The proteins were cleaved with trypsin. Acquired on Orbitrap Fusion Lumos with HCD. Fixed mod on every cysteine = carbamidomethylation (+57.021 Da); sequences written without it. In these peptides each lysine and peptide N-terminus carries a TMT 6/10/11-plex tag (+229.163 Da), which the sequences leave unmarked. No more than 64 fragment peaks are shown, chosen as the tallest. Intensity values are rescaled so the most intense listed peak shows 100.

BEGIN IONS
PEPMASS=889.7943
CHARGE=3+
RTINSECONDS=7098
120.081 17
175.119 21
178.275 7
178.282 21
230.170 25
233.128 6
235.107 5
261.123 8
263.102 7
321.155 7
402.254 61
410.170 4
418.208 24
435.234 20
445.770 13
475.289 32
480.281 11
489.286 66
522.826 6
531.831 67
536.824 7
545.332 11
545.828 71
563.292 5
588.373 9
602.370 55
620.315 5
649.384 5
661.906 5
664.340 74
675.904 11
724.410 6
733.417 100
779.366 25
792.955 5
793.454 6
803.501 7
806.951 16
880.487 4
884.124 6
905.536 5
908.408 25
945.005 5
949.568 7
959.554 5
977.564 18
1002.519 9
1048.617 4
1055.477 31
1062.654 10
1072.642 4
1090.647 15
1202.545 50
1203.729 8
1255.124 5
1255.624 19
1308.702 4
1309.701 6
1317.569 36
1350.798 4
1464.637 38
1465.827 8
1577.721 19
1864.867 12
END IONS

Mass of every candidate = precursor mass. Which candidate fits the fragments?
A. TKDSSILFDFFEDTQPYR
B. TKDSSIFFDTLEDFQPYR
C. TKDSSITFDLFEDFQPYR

Option A.

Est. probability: 99%
Identified fragments:
- b9^2, 733.42
- y5, 664.34
- b6^2, 545.83
- b5^2, 489.29
- b3^2, 402.25
- b7^2, 602.37
- y9, 1202.55
- y11, 1464.64
- y10, 1317.57
- y8, 1055.48
- whole tag, 230.17
- y6, 779.37
- y7, 908.41
- y3-NH3, 418.21
- y1, 175.12
- y3, 435.23
- y12, 1577.72
- b5, 977.56
- imm F, 120.08
- b10^2, 806.95
- b6, 1090.65
- b4^2, 445.77
- y15, 1864.87
- b8^2, 675.90
- b5-H2O^2, 480.28
- a6, 1062.65
- b13^2, 1002.52
- b7, 1203.73
- b9, 1465.83
- internal-PY, 261.12
- b6-H2O^2, 536.82
- b3, 803.50
- internal-FD, 263.10
- y2-NH3, 321.16
- a5, 949.57
- internal-PY-CO, 233.13
- b9-H2O^2, 724.41
- prec-NH3^3, 884.12
- y4, 563.29
- internal-FD-CO, 235.11
- b5-H2O, 959.55
- b12^2, 945.01
- b6-H2O, 1072.64
- internal-FDF, 410.17
- b11^2, 880.49
- b8, 1350.80